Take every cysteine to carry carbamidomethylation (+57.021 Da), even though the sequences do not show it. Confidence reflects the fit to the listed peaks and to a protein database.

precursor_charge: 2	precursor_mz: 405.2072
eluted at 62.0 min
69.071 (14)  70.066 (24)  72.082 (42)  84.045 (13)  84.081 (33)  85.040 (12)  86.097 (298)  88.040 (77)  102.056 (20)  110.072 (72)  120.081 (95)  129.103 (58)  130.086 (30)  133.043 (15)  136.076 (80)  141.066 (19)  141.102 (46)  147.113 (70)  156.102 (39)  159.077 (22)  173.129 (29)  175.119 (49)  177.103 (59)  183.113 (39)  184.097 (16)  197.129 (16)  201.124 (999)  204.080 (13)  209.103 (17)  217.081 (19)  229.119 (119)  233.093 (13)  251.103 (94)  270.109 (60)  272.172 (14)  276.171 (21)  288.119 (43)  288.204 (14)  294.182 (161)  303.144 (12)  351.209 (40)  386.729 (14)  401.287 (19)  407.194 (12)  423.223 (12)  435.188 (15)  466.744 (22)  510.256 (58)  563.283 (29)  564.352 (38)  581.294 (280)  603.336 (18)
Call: DIASEFK, 99%
Formula: C36H56N8O13
Precursor mass error: +3.9 ppm
Bonds covered: 5 of 6
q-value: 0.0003
Observed mass: 808.400 Da
Explained peaks: 147.113 [y1]; 294.182 [y2]; 423.223 [y3]; 510.256 [y4]; 581.294 [y5]; 229.119 [b2]; 129.103 [y1-H2O]; 130.086 [y1-NH3]; 276.171 [y2-H2O]; 563.283 [y5-H2O]; 88.040 [a1]; 201.124 [a2]; 141.066 [internal AS-H2O]; 159.077 [internal AS]; 217.081 [internal SE]; 270.109 [internal ASE-H2O]; 288.119 [internal ASE]; 435.188 [internal ASEF]; 84.045 [immonium E-H2O]; 84.081 [immonium K-NH3]; 86.097 [immonium L/I]; 102.056 [immonium E]; 120.081 [immonium F]

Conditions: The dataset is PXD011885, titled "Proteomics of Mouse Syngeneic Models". The analysed material came from Mus musculus. The sample: strain: MC38; tumor type: colorectal cancer; extract: membrane-enriched fraction. The sample was digested using trypsin. Mass spectrometer: Q Exactive. Fragmentation method: HCD.